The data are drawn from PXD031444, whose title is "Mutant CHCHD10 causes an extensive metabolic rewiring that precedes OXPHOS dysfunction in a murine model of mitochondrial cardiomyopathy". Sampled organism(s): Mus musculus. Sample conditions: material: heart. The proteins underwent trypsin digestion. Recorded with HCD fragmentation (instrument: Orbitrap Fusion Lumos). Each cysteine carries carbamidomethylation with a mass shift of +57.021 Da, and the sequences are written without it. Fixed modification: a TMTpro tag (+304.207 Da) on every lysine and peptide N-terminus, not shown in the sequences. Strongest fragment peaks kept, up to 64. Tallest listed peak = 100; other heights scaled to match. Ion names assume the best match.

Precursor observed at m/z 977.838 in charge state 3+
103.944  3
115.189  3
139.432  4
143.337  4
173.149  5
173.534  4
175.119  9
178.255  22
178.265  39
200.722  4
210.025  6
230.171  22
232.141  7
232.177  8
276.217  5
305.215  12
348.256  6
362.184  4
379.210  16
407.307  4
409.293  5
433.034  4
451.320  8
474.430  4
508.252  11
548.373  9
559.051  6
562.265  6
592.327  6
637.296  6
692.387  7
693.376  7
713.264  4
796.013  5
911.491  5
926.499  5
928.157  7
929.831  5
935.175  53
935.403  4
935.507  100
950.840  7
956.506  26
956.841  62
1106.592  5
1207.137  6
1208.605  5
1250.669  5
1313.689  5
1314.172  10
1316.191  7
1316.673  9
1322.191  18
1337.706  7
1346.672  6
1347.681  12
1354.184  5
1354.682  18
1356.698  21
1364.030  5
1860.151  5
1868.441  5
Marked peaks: y1 (175.119) | y2 (232.141) | y3 (379.210) | y4 (508.252) | y5 (637.296) | b3 (592.327) | b4 (693.376) | b7++ (692.387) | y3-NH3 (362.184) | p-CH4SO+++ (956.506) | tag ion (305.215) | p-CH4SO+++ isotope (956.841)
Possible sequences:
1. SAETEKEM[Oxidation]ANM[Oxidation]KEEFGR (90%)
PTMs: oxidation on M8 and oxidation on M11; Formula: C105[13C]21H206N26[15N]6O42S2; Backbone bonds with an ion: 8 of 16; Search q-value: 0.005; Residues whose order the peaks leave open: S1-E3, E5-E7, M8-K12